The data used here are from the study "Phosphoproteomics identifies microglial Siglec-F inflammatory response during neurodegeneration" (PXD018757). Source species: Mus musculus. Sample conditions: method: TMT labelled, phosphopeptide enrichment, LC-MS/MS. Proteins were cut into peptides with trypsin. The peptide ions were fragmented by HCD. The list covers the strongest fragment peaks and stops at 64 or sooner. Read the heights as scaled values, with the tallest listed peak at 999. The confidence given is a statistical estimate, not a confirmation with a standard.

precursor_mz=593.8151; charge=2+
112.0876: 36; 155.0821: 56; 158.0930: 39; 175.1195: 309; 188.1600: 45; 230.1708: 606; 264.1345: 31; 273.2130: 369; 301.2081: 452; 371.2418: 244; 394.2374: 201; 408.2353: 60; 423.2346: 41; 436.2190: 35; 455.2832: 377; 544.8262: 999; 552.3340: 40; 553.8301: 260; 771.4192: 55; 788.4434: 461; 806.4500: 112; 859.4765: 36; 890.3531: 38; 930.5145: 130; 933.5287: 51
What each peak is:
* 544.8262 = p-H3PO4++
* 230.1708 = tag ion
* 788.4434 = y8-H3PO4
* 301.2081 = b1
* 455.2832 = b3
* 273.2130 = a1
* 175.1195 = y1
* 371.2418 = y3
* 155.0821 = internal PG
* 552.3340 = b4
* 158.0930 = y1-NH3
* 112.0876 = Imm-R-NH3
Rank 1: [TMT6plex]-APGPPS[Phospho]PVR
Conf.: 0.99
Lower-ranked matches: nothing close
Calculated monoisotopic mass: 1185.6110 Da | Precursor error: +3.9 ppm | Intensity explained: 78% | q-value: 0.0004 | Protein: IQ motif and Sec7 domain 2 (Iqsec2, A0A9L6KDT1) | Location: 8-16 | Measured neutral mass: 1185.616 Da | Stretches of unproven order: P2-G3, P5-S6, P7-V8